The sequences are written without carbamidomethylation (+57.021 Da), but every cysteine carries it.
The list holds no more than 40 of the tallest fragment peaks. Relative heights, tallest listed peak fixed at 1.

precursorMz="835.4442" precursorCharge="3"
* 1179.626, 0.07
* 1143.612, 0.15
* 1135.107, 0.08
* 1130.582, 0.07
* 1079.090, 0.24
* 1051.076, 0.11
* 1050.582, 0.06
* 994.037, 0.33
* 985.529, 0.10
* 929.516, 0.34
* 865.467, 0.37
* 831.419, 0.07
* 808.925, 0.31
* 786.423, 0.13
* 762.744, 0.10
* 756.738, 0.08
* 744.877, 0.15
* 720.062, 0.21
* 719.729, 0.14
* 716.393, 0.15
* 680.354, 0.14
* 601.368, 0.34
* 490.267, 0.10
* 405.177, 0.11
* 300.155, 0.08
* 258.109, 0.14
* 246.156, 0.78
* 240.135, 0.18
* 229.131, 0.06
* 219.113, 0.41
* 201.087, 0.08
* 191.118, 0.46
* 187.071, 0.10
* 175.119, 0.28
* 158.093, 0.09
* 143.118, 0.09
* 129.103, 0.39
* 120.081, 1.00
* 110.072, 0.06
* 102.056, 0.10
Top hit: FAEGLEKLKECVLRDDLLEAR
Match confidence: 99%
Chemical formula: C109H182N30O35S
Bonds covered: 15 of 20
Source protein: Rho GTPase-activating protein 45 (ARHGAP45, Q92619)
Residues: 126-146
Organism: Homo sapiens
Residues the ladder does not order: C11-R14, L17-E19
Identified fragments: 102.056 [Imm-E]; 120.081 [Imm-F]; 158.093 [y1-NH3]; 175.119 [y1]; 187.071 [internal-EG]; 191.118 [a2]; 201.087 [internal-AE]; 219.113 [b2]; 229.131 [y2-NH3]; 246.156 [y2]; 258.109 [internal-AEG]; 300.155 [internal-EGL]; 405.177 [b4]; 601.368 [y5]; 680.354 [y11^2+]; 716.393 [y6]; 719.729 [y18^3+]; 720.062 [y18^3+ 13C]; 744.877 [y12^2+]; 762.744 [y19^3+]; 786.423 [y20^3+]; 808.925 [y13^2+]; 831.419 [y7]; 865.467 [y14^2+]; 929.516 [y15^2+]; 985.529 [y16-NH3^2+]; 994.037 [y16^2+]; 1050.582 [y17^2+]; 1051.076 [y17^2+ 13C]; 1079.090 [y18^2+]; 1135.107 [y19-NH3^2+]; 1143.612 [y19^2+]

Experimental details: The sample was obtained from Homo sapiens. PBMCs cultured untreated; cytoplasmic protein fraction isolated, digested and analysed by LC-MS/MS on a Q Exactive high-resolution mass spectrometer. Conditions of this sample: material: peripheral blood mononuclear cells; treatment: untreated control; extract: cytoplasmic proteins; method: LC-MS/MS, Q Exactive. Proteins were proteolysed with trypsin. Fragmentation used: HCD.